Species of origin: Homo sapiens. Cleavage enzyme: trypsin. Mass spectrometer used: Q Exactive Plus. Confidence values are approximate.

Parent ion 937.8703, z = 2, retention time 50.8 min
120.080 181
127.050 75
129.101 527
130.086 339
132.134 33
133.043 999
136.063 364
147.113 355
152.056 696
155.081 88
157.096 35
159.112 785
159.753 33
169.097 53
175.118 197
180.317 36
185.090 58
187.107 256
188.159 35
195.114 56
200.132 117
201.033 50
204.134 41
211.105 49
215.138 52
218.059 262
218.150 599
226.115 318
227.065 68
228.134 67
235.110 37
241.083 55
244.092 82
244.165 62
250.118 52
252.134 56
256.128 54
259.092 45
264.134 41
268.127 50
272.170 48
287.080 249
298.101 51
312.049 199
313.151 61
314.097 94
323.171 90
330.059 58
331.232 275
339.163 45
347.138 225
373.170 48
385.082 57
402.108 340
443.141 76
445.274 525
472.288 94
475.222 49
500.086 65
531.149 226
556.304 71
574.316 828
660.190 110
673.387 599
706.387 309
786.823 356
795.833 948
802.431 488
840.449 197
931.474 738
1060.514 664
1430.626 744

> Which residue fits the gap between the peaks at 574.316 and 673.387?
Gap 99.071: valine (V), residue mass 99.068.

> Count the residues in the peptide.
Length: 16 residues.

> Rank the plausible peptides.
SVC[Carbamidomethyl]GS[Phospho]DEEEEVENLAK, probability 99%

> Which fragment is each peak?
y1-H2O at 129.101; y1-NH3 at 130.086; immonium C(cam) at 133.043; y1 at 147.113; a2 at 159.112; b2-H2O at 169.097; b2 at 187.107; int(C[Carbamidomethyl]G) at 218.059; y2 at 218.150; int(NL) at 228.134; int(EE-H2O) at 241.083; int(EN) at 244.092; int(EE) at 259.092; y3 at 331.232; b3 at 347.138; y4 at 445.274; int(C[Carbamidomethyl]GS[Phospho]D) at 500.086; y5-H2O at 556.304; y5 at 574.316; y6 at 673.387; y14-H3PO4^2 at 795.833; y7 at 802.431; y8 at 931.474; y9 at 1060.514; y13-H3PO4 at 1430.626

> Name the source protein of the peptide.
UBX domain-containing protein 7 (UBXN7, O94888), residues 331 to 346.